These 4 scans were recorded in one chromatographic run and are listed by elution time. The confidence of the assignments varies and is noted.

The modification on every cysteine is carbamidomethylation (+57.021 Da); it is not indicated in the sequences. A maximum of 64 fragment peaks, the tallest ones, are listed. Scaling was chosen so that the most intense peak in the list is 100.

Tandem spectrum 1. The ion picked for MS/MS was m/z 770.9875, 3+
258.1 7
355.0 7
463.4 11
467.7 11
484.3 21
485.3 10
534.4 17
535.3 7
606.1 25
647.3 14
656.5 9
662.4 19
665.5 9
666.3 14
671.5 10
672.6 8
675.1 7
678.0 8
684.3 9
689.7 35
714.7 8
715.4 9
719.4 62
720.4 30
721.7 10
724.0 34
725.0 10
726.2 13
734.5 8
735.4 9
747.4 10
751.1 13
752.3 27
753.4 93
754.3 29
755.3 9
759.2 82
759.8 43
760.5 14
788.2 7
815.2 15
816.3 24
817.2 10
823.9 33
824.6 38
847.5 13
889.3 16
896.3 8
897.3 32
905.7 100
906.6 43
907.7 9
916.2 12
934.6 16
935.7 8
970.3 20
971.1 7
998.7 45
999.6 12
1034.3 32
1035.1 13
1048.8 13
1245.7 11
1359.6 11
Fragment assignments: none made
Putative IDs: unidentified

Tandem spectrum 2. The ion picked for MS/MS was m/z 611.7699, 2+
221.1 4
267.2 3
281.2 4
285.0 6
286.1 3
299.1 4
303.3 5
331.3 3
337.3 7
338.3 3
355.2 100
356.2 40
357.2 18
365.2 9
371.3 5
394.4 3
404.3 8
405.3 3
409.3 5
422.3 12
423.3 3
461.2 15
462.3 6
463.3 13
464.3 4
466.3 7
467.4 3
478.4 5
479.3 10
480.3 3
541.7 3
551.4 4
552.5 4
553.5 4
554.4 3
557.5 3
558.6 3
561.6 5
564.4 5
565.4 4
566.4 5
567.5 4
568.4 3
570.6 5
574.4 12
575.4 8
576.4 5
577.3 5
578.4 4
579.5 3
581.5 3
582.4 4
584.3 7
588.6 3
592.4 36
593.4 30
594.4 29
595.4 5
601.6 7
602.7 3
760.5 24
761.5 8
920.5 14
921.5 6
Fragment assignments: none made
Putative IDs: no peptide assigned

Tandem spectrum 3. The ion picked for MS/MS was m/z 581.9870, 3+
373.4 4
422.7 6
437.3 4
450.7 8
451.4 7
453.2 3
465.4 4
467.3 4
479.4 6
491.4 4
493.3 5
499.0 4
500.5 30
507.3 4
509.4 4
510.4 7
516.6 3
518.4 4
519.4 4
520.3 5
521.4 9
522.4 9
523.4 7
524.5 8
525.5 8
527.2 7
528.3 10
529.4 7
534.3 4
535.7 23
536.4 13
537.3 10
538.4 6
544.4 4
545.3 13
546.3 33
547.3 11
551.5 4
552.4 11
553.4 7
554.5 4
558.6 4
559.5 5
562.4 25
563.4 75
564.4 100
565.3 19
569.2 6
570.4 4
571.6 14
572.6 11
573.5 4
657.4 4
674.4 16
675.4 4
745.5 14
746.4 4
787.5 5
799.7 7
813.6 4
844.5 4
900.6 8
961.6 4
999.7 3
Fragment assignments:
546.3 y5
674.4 y6
745.5 y7
844.5 y8
479.4 y9^2+
787.5 b7
900.6 b8
999.7 b9
500.5 b9^2+
535.7 b10^2+
528.3 y5-H2O
547.3 y5 13C
675.4 y6 13C
746.4 y7 13C
Putative IDs: {"DLKETTVLVAQN[+0.9840]GNIK": "75%", "DLKETTVLVAQNGN[+0.9840]IK": "10%", "DLKETTVLVAQ[+0.9840]NGNIK": "10%"}

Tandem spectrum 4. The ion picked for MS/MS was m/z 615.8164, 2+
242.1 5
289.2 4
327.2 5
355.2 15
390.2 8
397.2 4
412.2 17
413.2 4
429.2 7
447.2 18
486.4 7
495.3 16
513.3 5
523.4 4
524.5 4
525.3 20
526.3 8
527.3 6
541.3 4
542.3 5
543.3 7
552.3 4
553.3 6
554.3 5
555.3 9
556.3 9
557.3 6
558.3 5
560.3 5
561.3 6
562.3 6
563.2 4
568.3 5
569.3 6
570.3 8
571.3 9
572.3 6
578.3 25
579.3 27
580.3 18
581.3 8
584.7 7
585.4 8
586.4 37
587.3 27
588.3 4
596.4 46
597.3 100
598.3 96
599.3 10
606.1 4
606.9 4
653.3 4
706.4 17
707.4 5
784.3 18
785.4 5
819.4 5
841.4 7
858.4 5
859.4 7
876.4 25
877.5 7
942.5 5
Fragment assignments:
289.2 y2
390.2 y3
447.2 y4
578.3 y5
706.4 y6
819.4 y7
876.4 y8
495.3 y9^2+
242.1 b2
355.2 b3
412.2 b4
525.3 b5
653.3 b6
784.3 b7
841.4 b8
942.5 b9
429.2 y4-H2O
560.3 y5-H2O
561.3 y5-NH3
858.4 y8-H2O
859.4 y8-NH3
327.2 a3
413.2 b4 13C
526.3 b5 13C
707.4 y6 13C
785.4 b7 13C
877.5 y8 13C
Putative IDs: {"[+27.9949]-NVIGLQMGTNR": "90%"}
Monoisotopic mass: 1229.6187 Da
Bond coverage: 8 of 10

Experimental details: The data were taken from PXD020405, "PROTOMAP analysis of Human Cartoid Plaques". Sampled organism(s): Homo sapiens. 100 µg protein extract separated on 10% SDS-PAGE; each lane cut into 22 bands, in-gel trypsin digestion; label-free LC-MS/MS on LTQ or LTQ Orbitrap Velos. Sample details: material: carotid atherosclerotic plaque tissue; clinical group: carotid atherosclerosis; method: SDS-PAGE in-gel tryptic digest, label-free LC-MS/MS; fraction: gel band 21. Proteins were cut into peptides with trypsin. Tandem mass spectra were obtained by CID. Fragment tolerance: 0.5 m/z.